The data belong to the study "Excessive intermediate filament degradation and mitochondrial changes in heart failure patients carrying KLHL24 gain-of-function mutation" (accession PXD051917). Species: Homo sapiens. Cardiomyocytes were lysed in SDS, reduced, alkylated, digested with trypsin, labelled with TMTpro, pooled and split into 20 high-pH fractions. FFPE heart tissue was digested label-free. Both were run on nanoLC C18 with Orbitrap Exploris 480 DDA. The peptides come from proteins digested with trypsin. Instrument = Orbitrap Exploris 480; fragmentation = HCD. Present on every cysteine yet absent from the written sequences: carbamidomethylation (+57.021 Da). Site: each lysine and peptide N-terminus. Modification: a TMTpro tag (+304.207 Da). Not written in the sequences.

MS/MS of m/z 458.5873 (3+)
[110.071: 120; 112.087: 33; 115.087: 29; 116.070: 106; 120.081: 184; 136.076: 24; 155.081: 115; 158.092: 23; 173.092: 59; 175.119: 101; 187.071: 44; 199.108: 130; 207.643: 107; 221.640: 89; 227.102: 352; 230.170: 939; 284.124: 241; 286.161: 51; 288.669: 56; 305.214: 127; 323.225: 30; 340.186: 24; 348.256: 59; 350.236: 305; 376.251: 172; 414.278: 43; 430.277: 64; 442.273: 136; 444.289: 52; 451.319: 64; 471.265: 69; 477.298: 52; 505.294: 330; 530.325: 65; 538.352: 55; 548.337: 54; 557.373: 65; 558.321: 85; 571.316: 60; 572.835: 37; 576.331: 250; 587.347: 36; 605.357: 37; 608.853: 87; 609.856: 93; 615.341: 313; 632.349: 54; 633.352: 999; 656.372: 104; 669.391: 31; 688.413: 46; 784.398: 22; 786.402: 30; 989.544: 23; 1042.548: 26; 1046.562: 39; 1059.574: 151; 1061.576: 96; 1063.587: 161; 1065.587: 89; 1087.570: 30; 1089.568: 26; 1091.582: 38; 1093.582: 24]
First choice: HEFPELAAR
How sure: probable, 90%
Chemical formula: C56[13C]7H97N15[15N]2O17
Calculated mass: 1372.7424 Da
Intensity explained: 15%
Protein: Protein unc-13 homolog D (UNC13D, Q70J99)
Species: Homo sapiens
Neutral mass: 1372.740 Da
Order not fixed by the main ion series: P4-E5, L6-A8
Fragment assignments: {"110.07": "immonium H", "112.09": "immonium R-NH3", "120.08": "immonium F", "158.09": "y1-NH3", "175.12": "y1", "221.64": "b1++", "286.16": "b2++", "305.21": "intact tag", "414.28": "a1", "430.28": "y4", "442.27": "b1", "571.32": "b2", "656.37": "y6"}